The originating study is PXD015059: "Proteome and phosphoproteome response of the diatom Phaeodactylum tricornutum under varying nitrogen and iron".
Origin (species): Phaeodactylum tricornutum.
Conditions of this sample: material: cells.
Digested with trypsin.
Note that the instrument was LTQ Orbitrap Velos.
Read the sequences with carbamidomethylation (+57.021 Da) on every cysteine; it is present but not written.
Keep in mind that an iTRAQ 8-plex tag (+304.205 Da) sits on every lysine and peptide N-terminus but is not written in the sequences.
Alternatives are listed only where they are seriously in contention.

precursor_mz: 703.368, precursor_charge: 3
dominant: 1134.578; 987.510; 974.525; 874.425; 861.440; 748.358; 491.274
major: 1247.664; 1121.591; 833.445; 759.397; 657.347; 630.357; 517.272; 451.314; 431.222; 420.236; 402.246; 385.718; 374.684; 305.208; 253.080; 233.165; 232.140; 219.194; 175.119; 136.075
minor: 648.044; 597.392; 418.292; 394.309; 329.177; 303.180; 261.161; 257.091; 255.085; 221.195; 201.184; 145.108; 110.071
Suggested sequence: N(deam)APCIIFIDEIDAVGR
Confidence: secure, 99%
Monoisotopic mass: 2107.0926 Da
Backbone bonds with an ion: 13 of 15
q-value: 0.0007
Source protein: AAA+ ATPase domain-containing protein (PHATRDRAFT_17504, B7FPI1)
Location: 286-301
Measured neutral mass: 2107.082 Da
Residues the ladder does not order: P3-C4, A13-V14
Fragment ions: 175.119: y1, 232.140: y2, 233.165: internal IF-CO, 261.161: internal IF, 402.246: y4, 420.236: b1, 491.274: b2, 517.272: y5, 630.357: y6, 748.358: b4, 759.397: y7, 833.445: a5, 861.440: b5, 874.425: y8, 974.525: b6, 987.510: y9, 1121.591: b7, 1134.578: y10, 1247.664: y11